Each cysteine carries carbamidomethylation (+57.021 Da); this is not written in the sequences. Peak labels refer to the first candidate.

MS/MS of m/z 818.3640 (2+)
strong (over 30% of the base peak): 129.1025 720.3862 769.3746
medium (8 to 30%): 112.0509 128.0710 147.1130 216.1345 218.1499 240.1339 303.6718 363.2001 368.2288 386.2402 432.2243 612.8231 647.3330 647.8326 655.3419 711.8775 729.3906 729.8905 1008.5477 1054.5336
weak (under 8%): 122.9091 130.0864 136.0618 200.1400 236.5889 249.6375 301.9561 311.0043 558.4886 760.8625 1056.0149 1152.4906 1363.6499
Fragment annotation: 129.10 [y1-H2O], 130.09 [y1-NH3], 147.11 [y1], 200.14 [y2-H2O], 216.13 [b2], 218.15 [y2], 240.13 [PAA internal], 363.20 [b3], 368.23 [y4-H2O], 386.24 [y4], 432.22 [b4-H3PO4], 655.34 [y7-H3PO4], 769.37 [p-H3PO4++], 1008.55 [y10-H3PO4]
Peptide matches:
* SKFS[Phospho]PQKEAS[Phospho]PAAK (99%)
Mods: phosphorylation on S4 and phosphorylation on S10
Chemical formula: C65H108N18O27P2
Calculated mass: 1634.7107 Da
Explained intensity: 45%
Source protein: E3 ubiquitin-protein ligase RAD18 (RAD18, Q9NS91)
Organism: Homo sapiens
Observed mass: 1634.713 Da

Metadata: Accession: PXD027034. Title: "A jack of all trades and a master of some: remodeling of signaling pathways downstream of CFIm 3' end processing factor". The biological material was derived from Homo sapiens. Experimental condition: material: cultured cells (cell line). Analysis was carried out on Q Exactive HF.